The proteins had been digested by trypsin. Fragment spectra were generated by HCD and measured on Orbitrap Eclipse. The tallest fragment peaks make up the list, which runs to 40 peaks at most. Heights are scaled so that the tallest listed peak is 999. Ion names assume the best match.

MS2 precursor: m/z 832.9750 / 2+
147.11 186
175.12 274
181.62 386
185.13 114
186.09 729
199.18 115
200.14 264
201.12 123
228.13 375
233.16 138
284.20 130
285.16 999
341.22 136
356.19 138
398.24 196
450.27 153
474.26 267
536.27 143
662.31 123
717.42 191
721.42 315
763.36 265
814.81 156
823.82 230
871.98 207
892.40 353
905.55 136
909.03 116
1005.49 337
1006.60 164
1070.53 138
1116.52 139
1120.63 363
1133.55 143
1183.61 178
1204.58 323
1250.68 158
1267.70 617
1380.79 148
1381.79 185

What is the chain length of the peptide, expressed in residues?
16 residues.

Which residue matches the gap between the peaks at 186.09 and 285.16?
The gap is 99.07, which matches valine (V), residue mass 99.07.

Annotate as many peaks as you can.
  147.11 y1
  185.13 AL internal
  186.09 b2
  285.16 b3
  398.24 b4
  450.27 y4
  721.42 y7
  905.55 y9
  1006.60 y10
  1120.63 y11
  1250.68 y12-NH3
  1267.70 y12
  1380.79 y13
  1381.79 y13 M+1

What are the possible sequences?
ANVIFNTALGTIFGVK
Estimated probability: 99%
Other possibilities: none in contention

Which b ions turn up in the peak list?
b2, b3 and b4.

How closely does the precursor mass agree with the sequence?
By calculation the m/z is 832.9721, which means an error of +3.4 ppm.

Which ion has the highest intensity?
For m/z 285.16, the assignment is b3: the first 3 residues (ANV), charge 1+.

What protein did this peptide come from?
Sulfide:quinone oxidoreductase, mitochondrial (Sqor, A0A8C2MSC4), residues 226 to 241; it is shared, with other genes numbering 1.